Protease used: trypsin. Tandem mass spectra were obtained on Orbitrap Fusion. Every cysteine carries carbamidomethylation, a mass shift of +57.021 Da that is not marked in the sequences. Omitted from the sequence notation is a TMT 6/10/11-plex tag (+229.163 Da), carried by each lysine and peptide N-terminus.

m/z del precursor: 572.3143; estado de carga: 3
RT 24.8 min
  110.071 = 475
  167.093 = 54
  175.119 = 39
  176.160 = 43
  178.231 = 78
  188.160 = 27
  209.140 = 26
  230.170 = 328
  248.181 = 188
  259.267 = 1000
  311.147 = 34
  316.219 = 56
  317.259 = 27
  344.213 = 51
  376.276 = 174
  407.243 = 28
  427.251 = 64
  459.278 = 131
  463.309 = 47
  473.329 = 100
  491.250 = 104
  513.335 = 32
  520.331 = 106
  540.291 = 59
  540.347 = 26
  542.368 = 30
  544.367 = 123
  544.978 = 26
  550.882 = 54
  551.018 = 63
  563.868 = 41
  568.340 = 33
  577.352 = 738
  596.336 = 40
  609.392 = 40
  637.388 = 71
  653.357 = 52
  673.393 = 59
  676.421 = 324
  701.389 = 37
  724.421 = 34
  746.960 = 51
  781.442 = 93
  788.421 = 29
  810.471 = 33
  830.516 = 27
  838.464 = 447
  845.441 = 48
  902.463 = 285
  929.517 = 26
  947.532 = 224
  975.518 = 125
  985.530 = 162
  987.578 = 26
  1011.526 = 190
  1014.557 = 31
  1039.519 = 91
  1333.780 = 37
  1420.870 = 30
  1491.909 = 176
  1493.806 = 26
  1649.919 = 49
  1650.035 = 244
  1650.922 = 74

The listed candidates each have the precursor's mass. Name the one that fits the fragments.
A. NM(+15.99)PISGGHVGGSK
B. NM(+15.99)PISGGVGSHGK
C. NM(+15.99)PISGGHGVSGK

A

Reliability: firm, 99%
Fragment annotation:
m/z 376.276: y1
m/z 463.309: y2
m/z 520.331: y3
m/z 577.352: y4
m/z 676.421: y5
m/z 407.243: y6(2+)
m/z 1014.557: y9
m/z 344.213: b1
m/z 491.250: b2
m/z 701.389: b4
m/z 788.421: b5
m/z 845.441: b6
m/z 902.463: b7
m/z 1039.519: b8
m/z 427.251: b2-CH4SO
m/z 637.388: b4-CH4SO
m/z 724.421: b5-CH4SO
m/z 781.442: b6-CH4SO
m/z 838.464: b7-CH4SO
m/z 975.518: b8-CH4SO
m/z 316.219: a1
m/z 673.393: a4
m/z 1011.526: a8
m/z 110.071: H immonium
m/z 230.170: whole tag